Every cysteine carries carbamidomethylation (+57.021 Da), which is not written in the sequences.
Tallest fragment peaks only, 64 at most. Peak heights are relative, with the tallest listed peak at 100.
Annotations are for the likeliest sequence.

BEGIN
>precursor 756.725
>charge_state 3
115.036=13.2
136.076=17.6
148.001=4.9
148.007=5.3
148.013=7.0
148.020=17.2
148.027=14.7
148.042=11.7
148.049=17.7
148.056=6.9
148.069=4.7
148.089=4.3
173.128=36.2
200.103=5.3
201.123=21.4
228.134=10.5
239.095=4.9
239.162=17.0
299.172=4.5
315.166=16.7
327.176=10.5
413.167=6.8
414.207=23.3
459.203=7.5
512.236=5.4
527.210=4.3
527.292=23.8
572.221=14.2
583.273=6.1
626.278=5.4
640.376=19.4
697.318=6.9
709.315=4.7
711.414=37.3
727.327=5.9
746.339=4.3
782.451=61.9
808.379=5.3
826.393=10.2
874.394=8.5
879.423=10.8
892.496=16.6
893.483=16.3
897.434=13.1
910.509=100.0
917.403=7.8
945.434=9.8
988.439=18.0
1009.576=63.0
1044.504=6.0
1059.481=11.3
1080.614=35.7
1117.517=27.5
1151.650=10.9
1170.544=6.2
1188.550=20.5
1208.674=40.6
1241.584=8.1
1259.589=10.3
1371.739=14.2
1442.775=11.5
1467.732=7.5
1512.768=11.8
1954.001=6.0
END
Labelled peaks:
  327.176 y3+
  414.207 y4+
  527.292 y5+
  640.376 y6+
  711.414 y7+
  782.451 y8+
  910.509 y9+
  1009.576 y10+
  1080.614 y11+
  1151.650 y12+
  1208.674 y13+
  1371.739 y14+
  1442.775 y15+
  1954.001 y20+
  201.123 b2+
  315.166 b3+
  727.327 b7+
  826.393 b8+
  897.434 b9+
  1117.517 b11+
  1188.550 b12+
  1259.589 b13+
  892.496 y9-H2O+
  893.483 y9-NH3+
  709.315 b7-H2O+
  808.379 b8-H2O+
  879.423 b9-H2O+
  1170.544 b12-H2O+
  1241.584 b13-H2O+
  173.128 a2+
  200.103 internal-QA
  228.134 internal-IN
  299.172 internal-AVQ
  413.167 internal-PDEA
  512.236 internal-PDEAV
  583.273 internal-PDEAVA
  136.076 imm Y
Interpretation: SINPDEAVAYGAAVQAAILSGDK[Label:13C(6)15N(2)]
ID confidence: 99%
Other candidates: none
Elemental formula: C92[13C]6H158N24[15N]2O35 | Calculated monoisotopic mass: 2267.1525 Da | Explained intensity: 75% | Source protein: Heat shock cognate 71 kDa protein (HSPA8, P11142) | Residues: 362-384 | Organism: Homo sapiens | Order taken from the database: S1-I2, P4-A7, G21-K23

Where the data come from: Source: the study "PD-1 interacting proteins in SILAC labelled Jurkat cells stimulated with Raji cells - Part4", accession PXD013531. The sample is from Homo sapiens. Sample details: strain: Jurkat T cells with heavy-labelled Raji B cells; material: PD-1-OST affinity-purified complexes from cell lysate; extract: Strep-Tactin affinity purification. Digestion protease: trypsin. MS instrument: Orbitrap Fusion Lumos. The peak lists were processed by MaxQuant, which moves fragments of known charge to their 1+ m/z.